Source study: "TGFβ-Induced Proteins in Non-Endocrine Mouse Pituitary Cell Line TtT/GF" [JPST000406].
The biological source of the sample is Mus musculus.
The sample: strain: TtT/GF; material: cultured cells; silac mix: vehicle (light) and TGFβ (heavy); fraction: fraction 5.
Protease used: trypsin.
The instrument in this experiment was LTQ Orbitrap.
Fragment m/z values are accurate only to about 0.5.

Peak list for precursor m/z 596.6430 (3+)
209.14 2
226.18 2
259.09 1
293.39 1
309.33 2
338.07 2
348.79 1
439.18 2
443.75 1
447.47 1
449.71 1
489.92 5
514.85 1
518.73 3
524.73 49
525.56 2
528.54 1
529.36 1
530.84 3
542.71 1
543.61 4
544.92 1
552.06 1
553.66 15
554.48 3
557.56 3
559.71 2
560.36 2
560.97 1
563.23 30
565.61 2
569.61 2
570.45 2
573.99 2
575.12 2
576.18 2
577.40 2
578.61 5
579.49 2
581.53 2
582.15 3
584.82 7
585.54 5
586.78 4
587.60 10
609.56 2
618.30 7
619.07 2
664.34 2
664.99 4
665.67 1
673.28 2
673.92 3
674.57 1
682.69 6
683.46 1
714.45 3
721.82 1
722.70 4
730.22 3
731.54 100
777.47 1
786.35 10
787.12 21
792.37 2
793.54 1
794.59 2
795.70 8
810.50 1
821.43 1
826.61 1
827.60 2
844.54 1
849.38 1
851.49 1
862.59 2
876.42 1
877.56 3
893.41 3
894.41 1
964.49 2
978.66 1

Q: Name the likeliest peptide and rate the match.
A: TPQPEEGATYEGIQK(+6)K(+6)
Reliability: 99%

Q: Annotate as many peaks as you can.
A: 731.54 -> y13^2, 563.23 -> y15^3, 553.66 -> b5, 795.70 -> y14^2, 682.69 -> b6, 585.54 -> y5, 489.92 -> y8^2, 554.48 -> b5 13C, 309.33 -> b3-H2O

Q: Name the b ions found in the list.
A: b5 and b6.

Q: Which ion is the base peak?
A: You are looking at y13^2 at m/z 731.54, which corresponds to the last 13 residues (PEEGATYEGIQKK), charge 2+.

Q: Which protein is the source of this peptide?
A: Mitochondrial 10-formyltetrahydrofolate dehydrogenase (Aldh1l2, Q8K009), residues 213 to 228.

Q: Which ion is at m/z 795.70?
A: m/z 795.70 is due to y14^2, that is, the last 14 residues (QPEEGATYEGIQKK), charge 2+.